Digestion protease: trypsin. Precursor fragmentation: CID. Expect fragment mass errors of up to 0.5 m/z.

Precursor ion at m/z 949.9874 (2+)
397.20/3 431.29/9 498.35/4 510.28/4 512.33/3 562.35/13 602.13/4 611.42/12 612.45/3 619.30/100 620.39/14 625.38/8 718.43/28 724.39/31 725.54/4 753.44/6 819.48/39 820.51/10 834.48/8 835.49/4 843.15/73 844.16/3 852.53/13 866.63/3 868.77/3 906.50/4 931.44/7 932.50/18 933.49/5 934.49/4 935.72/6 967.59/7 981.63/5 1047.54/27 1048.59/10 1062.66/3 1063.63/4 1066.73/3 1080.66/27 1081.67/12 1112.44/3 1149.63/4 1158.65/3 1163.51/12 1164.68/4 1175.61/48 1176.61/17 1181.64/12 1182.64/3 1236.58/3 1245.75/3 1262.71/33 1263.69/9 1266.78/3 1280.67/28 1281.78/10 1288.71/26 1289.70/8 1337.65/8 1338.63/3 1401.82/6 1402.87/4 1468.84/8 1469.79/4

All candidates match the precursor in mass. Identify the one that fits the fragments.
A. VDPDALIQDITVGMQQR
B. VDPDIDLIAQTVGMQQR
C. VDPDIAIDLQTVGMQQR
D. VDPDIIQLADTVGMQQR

(A)
b and y ions that find a matching peak: 21 for A, 11 for B, 15 for C and 12 for D.

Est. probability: 0.99
Interpreted peaks:
m/z 431.29: y3
m/z 498.35: b5
m/z 562.35: y4
m/z 611.42: b6
m/z 612.45: b6 iso1
m/z 619.30: y5
m/z 620.39: y5 iso1
m/z 718.43: y6
m/z 724.39: b7
m/z 725.54: b7 iso1
m/z 819.48: y7
m/z 820.51: y7 iso1
m/z 834.48: b8-H2O
m/z 843.15: y15^2+
m/z 852.53: b8
m/z 932.50: y8
m/z 933.49: y8 iso1
m/z 967.59: b9
m/z 1047.54: y9
m/z 1048.59: y9 iso1
m/z 1062.66: b10-H2O
m/z 1063.63: b10-NH3
m/z 1080.66: b10
m/z 1081.67: b10 iso1
m/z 1158.65: y10-NH3
m/z 1163.51: b11-H2O
m/z 1175.61: y10
m/z 1176.61: y10 iso1
m/z 1181.64: b11
m/z 1182.64: b11 iso1
m/z 1262.71: b12-H2O
m/z 1280.67: b12
m/z 1281.78: b12 iso1
m/z 1288.71: y11
m/z 1289.70: y11 iso1
m/z 1337.65: b13
m/z 1338.63: b13 iso1
m/z 1401.82: y12
m/z 1402.87: y12 iso1
m/z 1468.84: b14
m/z 1469.79: b14 iso1